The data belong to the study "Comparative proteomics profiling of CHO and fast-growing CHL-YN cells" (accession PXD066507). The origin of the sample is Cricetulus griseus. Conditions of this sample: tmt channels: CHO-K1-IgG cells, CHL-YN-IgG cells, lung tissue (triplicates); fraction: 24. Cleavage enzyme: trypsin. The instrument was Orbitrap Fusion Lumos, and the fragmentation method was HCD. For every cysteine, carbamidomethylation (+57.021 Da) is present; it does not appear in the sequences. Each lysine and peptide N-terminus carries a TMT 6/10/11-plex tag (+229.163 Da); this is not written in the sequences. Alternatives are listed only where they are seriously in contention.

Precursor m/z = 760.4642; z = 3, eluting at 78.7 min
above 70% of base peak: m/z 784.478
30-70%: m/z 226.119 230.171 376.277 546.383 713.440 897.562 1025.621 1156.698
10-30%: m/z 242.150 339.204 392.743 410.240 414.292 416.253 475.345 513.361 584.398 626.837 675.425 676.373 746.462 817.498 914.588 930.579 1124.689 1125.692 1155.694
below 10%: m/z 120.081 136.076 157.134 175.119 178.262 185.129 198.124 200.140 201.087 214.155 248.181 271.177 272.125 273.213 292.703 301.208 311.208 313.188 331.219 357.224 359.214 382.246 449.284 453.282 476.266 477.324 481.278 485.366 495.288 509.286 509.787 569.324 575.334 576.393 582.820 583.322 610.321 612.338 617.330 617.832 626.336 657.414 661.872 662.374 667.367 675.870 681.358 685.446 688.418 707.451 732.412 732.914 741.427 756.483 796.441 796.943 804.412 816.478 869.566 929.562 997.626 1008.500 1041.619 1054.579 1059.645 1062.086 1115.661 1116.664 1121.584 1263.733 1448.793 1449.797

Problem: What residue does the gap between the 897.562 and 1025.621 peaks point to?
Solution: The gap comes to 128.059. The residue that fits is glutamine (Q), residue mass 128.059.

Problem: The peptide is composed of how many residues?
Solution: 18 residues in total.

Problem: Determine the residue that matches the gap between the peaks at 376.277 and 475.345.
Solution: The gap equals 99.068 and corresponds to valine (V), which has a residue mass of 99.068.

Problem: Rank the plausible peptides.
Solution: ALVAEALQVPQLAAEAVK, secure

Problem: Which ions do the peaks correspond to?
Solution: 784.48 is b6; 713.44 is b5; 226.12 is int. PQ; 376.28 is y1; 897.56 is b7; 1025.62 is b8; 546.38 is y3; 230.17 is tag ion; 1156.70 is y9 isotope; 513.36 is b3; 746.46 is y5; 475.35 is y2; 817.50 is y6; 584.40 is b4; 675.43 is y4; 339.20 is int. PQL; 1155.69 is y9; 414.29 is b2; 930.58 is y7; 242.15 is int. LQ; 1125.69 is b9 isotope; 1124.69 is b9; 410.24 is int. PQLA; 198.12 is int. PQ-CO; 301.21 is b1; 201.09 is int. AE; 685.45 is a5; 272.13 is int. AEA; 756.48 is a6; 997.63 is a8; 610.32 is int. PQLAAE; 185.13 is int. AL; 657.41 is y4-H2O; 313.19 is int. ALQ; 869.57 is a7; 481.28 is int. PQLAA; 214.16 is int. LQ-CO; 157.13 is int. AL-CO; 1041.62 is y8-NH3; 485.37 is a3; 273.21 is a1

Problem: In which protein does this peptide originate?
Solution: H/ACA ribonucleoprotein complex subunit DKC1 (H671_xg20198, A0A061HVP3), residues 436 to 453; it is shared, with other genes numbering 1.

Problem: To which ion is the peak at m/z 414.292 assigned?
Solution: The signal at m/z 414.292 is annotated b2: the first 2 residues (AL), charge 1+.

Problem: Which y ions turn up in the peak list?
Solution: y1, y2, y3, y4, y5, y6, y7 and y9.

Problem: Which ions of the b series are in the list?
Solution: b1, b2, b3, b4, b5, b6, b7, b8 and b9.